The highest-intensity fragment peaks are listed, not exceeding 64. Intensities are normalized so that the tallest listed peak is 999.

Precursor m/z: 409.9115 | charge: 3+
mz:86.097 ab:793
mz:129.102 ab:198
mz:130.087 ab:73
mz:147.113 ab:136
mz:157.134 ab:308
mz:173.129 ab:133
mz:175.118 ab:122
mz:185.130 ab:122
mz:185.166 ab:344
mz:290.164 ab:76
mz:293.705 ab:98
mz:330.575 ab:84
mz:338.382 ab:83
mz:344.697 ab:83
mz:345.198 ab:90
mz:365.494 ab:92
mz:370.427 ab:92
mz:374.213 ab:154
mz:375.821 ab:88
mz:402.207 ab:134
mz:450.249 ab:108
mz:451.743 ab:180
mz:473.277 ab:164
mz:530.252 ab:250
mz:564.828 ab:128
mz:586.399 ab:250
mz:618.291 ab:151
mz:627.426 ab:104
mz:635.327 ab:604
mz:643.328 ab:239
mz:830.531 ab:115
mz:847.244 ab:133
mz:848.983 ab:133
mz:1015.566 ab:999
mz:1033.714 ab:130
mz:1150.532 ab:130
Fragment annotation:
1015.57,y10
86.10,imm(L/I)
185.17,a2
451.74,y9^2
402.21,y8^2
564.83,y11^2
175.12,y1
344.70,y7^2
Top hit: VLLVDGGGSVRR
Confidence: 99%
Modifications: none
Formula: C52H94N18O16
Intensity explained: 39%
Bond coverage: 6 of 11
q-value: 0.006
Precursor neutral mass: 1226.713 Da
Stretches of unproven order: G6-R11

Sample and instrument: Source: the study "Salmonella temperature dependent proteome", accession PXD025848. The material is from Salmonella enterica subsp. enterica serovar Typhimurium str. 14028S. Sample conditions: strain: 14028s (NCTC 12023); genotype: wild type; material: whole cell lysate; treatment: growth temperature 20 °C; medium: LB medium. The peptides result from digestion with trypsin. Mass spectrometer used: Q Exactive.